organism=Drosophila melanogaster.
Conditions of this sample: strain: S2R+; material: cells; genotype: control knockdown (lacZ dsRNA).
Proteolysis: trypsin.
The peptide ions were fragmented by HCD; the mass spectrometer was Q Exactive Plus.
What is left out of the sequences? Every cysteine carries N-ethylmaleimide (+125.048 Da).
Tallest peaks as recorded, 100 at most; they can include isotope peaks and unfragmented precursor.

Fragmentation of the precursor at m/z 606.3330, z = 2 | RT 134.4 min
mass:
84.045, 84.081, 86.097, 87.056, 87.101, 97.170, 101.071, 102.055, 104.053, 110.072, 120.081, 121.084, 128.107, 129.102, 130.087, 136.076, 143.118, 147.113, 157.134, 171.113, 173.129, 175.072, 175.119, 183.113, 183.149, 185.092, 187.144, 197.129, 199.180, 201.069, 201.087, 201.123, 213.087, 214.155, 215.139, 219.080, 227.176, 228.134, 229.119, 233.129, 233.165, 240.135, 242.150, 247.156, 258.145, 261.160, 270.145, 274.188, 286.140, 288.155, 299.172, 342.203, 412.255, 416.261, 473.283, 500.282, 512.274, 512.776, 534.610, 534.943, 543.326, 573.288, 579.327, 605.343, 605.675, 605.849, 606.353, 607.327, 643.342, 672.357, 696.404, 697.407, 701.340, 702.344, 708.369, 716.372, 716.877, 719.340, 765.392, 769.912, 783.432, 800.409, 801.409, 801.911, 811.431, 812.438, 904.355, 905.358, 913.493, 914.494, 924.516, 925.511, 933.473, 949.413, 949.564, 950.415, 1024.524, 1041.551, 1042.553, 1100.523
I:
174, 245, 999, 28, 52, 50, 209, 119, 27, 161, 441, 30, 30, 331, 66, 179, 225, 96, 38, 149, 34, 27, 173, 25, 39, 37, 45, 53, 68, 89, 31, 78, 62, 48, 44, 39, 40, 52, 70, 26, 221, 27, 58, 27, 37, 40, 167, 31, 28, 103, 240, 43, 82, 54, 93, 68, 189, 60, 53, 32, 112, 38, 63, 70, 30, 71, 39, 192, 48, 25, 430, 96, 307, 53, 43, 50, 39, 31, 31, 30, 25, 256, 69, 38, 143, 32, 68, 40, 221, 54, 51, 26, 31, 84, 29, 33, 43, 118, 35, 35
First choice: AVQLVCGAGLR [very high]
Formula: C52H90N16O15S; Theoretical neutral mass: 1210.6492 Da; Share of listed intensity explained: 38%; Bond coverage: 7 of 10; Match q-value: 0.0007; Species: Drosophila melanogaster; Precursor neutral mass: 1210.651 Da; Order not fixed by the main ion series: A1-V2, A8-L10
Annotation: L/I immonium = 86.097 | y6 = 701.340 | y7 = 800.409 | b3 = 299.172 | a2 = 143.118 | y8 = 913.493 | Q immonium = 101.071 | Q-17 immonium = 84.045 | y1 = 175.119 | b2 = 171.113 | y9 = 1041.551 | y5 = 473.283 | b4 = 412.255 | y7 M+1 = 801.409 | int AGL = 242.150 | y8 M+1 = 914.494 | y4 = 416.261 | y6 M+1 = 702.344 | L/I immonium M+1 = 87.101 | y9-17 = 1024.524 | y9 M+1 = 1042.553
Apparently also in the isolation window: SSLLDPVPEVR (2+, m/z 606.33): b2 = 175.072 | y2 = 274.188 | b3 = 288.155 | y4 = 500.282 | y6 = 696.404 | y7 = 811.431 | y8 = 924.516